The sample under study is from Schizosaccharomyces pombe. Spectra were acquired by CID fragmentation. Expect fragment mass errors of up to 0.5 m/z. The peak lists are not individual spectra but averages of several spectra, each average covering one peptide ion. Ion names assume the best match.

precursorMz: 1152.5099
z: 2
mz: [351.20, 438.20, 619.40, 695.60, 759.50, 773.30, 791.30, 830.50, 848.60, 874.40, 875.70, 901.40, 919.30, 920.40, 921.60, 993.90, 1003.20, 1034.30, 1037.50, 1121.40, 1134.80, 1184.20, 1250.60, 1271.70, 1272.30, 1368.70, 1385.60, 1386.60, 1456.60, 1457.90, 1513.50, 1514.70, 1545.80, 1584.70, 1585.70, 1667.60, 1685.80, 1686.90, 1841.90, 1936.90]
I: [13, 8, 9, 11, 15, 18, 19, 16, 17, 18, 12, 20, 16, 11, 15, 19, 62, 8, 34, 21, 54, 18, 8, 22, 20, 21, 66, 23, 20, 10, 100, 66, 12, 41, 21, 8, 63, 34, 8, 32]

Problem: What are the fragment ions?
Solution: y3 +GFK at 351.20, y4 +S at 438.20, y7 +SM(+15.99)S at 759.50, y8 +D at 874.40, y9 +Y at 1037.50, y11 +SF at 1271.70, y12 +N at 1385.60, y13 +A at 1456.60, y14 +G at 1513.50, y15 +A at 1584.70, y16 +T at 1685.80, y18 +GV at 1841.90, y18++ at 921.60, y19++ +Y at 1003.20, b6 at 619.40, b8 +TA at 791.30, b9 +G at 848.60, b10 +A at 919.30, b15 at 1545.80, y12-NH3 at 1368.70, y16-H2O at 1667.60, b8-H2O at 773.30, b9-H2O at 830.50, b10-H2O at 901.40, b13-NH3 at 1250.60, b19-NH3 at 1936.90, b10 isotope at 920.40, y12 isotope at 1386.60, y14 isotope at 1514.70, y15 isotope at 1585.70, y16 isotope at 1686.90

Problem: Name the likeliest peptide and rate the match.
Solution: EAVYGVTAGANSFYDSM(+15.99)SSGFK
Probability: 0.99

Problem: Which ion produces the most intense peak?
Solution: The peak at m/z 1513.50 comes from y14, that is, the last 14 residues (GANSFYDSMSSGFK), charge 1+.